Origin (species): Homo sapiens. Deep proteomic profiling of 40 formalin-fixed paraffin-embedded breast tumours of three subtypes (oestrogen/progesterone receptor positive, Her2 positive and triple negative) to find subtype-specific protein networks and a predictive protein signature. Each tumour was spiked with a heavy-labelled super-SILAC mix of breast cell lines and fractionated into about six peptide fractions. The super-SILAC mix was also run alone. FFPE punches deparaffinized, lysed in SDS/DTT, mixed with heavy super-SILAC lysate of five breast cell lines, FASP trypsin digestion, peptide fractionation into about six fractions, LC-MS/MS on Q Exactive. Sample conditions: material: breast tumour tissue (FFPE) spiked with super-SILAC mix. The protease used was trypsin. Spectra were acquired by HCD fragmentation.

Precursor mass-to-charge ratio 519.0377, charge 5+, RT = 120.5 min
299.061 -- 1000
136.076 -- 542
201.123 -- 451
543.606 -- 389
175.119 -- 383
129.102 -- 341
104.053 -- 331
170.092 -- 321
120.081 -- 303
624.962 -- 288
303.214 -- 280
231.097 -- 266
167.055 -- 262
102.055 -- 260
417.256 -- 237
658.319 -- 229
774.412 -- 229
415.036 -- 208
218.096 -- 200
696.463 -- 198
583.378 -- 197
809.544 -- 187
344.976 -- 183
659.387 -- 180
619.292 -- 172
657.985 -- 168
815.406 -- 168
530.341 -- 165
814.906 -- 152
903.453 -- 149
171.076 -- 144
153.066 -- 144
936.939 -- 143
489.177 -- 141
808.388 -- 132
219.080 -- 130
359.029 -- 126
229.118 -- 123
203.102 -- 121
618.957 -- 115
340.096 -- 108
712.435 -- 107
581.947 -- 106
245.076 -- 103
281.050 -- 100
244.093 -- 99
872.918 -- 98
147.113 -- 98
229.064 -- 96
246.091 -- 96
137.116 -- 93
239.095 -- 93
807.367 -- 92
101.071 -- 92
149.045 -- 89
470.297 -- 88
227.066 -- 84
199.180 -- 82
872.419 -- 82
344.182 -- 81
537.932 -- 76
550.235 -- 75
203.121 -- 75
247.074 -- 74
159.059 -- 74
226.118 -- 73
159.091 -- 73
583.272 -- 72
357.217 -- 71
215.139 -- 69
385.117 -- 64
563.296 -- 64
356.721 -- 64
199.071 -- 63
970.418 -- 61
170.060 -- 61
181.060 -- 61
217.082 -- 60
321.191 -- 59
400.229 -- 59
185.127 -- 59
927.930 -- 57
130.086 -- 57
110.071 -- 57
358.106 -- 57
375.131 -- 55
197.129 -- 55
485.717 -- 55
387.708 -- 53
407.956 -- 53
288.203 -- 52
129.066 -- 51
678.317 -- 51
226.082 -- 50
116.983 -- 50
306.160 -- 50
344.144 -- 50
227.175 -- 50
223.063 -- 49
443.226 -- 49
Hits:
* NMQDMVEDYRN(deam)KYEDEINKR (prob. 99%)
PTMs: deamidation on N11; Chemical formula: C107H167N31O40S2; Monoisotopic mass: 2590.1428 Da; Precursor error: +3.6 ppm; Explained intensity: 40%; From protein: Keratin, type II cytoskeletal 1 (KRT1, P04264); Measured neutral mass: 2590.152 Da
Marked peaks: 136.076: Imm-Y | 543.606: y12+++ | 175.119: y1+ | 104.053: Imm-M | 624.962: y14+++ | 303.214: y2+ | 102.055: Imm-E | 417.256: y3+ | 658.319: y15+++ 13C | 774.412: y6+ | 218.096: a2+ | 659.387: y5+ | 657.985: y15+++ | 815.406: y12++ 13C | 530.341: y4+ | 814.906: y12++ | 903.453: y7+ | 936.939: y14++ | 489.177: b4+ | 581.947: y13+++ | 872.918: y13++ 13C | 229.064: b2-NH3+ | 246.091: b2+ | 101.071: Imm-Q | 872.419: y13++ | 563.296: internal-YRN(deam)K | 321.191: y5-H2O++ | 400.229: y3-NH3+ | 927.930: y14-H2O++ | 375.131: internal-MQD | 387.708: y6++ | 344.144: internal-VED | 443.226: y7-H2O++